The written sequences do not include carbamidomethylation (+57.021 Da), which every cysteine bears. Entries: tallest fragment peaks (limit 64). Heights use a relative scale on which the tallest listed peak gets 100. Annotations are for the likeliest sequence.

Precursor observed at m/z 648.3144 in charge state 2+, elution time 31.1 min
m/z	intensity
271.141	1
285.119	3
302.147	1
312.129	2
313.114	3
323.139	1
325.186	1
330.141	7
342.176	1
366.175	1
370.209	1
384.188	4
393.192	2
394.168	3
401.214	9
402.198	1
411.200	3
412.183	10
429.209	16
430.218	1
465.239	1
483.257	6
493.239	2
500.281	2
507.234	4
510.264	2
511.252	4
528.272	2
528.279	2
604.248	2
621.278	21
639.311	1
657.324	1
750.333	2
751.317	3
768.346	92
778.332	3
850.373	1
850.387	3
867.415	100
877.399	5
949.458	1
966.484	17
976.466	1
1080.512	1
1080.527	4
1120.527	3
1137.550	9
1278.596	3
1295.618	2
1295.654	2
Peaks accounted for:
393.192: y(3)
507.234: y(4)
621.278: y(5)
768.346: y(6)
867.415: y(7)
966.484: y(8)
1080.527: y(9)
1137.550: y(10)
330.141: b(4)
429.209: b(5)
528.279: b(6)
604.248: y(5)-NH3
750.333: y(6)-H2O
751.317: y(6)-NH3
850.387: y(7)-NH3
949.458: y(8)-NH3
1120.527: y(10)-NH3
312.129: b(4)-H2O
313.114: b(4)-NH3
411.200: b(5)-H2O
412.183: b(5)-NH3
510.264: b(6)-H2O
511.252: b(6)-NH3
302.147: a(4)
401.214: a(5)
500.281: a(6)
639.311: precursor-H2O++
1295.618: precursor
271.141: int GNV
342.176: int AGNV
370.209: int GNVV
Best match: SAGNVVFNNSMR
Match confidence: 0.99
Modified residues: none
Chemical formula: C53H86N18O18S
Explained intensity: 88%
Bonds covered: 8 of 11
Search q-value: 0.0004
Precursor neutral mass: 1294.614 Da
Termini: one end was not made by the enzyme

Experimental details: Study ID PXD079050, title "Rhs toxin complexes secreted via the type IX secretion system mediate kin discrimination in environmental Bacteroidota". The sample was sourced from Chryseobacterium nematophagum. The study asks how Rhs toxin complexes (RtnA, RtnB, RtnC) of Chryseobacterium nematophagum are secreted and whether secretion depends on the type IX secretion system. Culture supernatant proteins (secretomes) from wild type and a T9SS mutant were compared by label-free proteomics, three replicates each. Experimental condition: material: culture supernatant (secreted proteins); genotype: wild type; time: overnight culture; extract: TCA precipitation. Enzyme: trypsin. These spectra were measured on timsTOF HT.